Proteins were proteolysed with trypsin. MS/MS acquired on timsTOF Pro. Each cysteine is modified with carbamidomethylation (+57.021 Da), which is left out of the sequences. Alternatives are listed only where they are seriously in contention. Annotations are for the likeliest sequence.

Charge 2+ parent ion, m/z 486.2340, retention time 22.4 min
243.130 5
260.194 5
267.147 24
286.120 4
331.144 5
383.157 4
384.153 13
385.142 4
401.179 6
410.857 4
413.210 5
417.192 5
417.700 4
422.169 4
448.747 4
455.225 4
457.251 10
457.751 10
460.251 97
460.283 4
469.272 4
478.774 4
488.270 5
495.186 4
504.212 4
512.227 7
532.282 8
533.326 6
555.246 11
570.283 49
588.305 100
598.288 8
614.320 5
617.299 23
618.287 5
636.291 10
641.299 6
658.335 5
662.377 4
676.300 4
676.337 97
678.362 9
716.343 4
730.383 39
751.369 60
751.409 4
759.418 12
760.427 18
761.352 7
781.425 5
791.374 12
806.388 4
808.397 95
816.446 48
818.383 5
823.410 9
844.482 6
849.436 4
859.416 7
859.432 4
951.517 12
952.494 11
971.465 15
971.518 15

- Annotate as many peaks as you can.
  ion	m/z
y4	460.251
y5 +Q	588.305
y6 +Y	751.369
y7 +G	808.397
b3 +YGY	384.153
y7-NH3	791.374
b4-NH3	495.186

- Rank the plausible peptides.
  YGYQGLDR
Confidence: 0.98
Could also be: none found

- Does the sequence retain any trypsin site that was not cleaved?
  Missed sites: 0.

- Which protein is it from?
  DUF2939 domain-containing protein (CCNA_01828, A0A0H3C8W7), residues 145 to 152.

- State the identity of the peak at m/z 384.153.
  You are looking at b3 at m/z 384.153, which corresponds to the first 3 residues (YGY), charge 1+.